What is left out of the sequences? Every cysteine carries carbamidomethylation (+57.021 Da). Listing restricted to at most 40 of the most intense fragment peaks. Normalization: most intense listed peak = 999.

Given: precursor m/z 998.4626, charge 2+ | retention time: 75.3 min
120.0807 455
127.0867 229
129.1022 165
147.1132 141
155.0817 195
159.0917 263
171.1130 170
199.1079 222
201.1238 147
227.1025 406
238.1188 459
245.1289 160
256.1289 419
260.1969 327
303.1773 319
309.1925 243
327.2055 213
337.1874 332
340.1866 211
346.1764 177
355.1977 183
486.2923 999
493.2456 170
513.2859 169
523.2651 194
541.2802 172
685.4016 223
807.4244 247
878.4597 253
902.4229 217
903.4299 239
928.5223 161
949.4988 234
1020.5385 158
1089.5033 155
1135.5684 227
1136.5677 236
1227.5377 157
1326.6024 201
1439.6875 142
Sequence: TPFFIVDESFM(+15.99)TFDQR, 90%
PTMs: oxidation on M11
Neutral mass: 1994.911 Da
Residues the ladder does not order: T1-P2, I5-D14, Q15-R16
Identified fragments:
120.0807: Imm-F
303.1773: y2
199.1079: b2
1326.6024: y11-CH4SO
346.1764: b3
171.1130: a2
493.2456: b4
1439.6875: y12-CH4SO

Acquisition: Experimental condition: organism: Metallosphaera javensis; material: whole cells; treatment: none (host monoculture). Digested with trypsin. Acquired on Orbitrap Exploris 480 with HCD.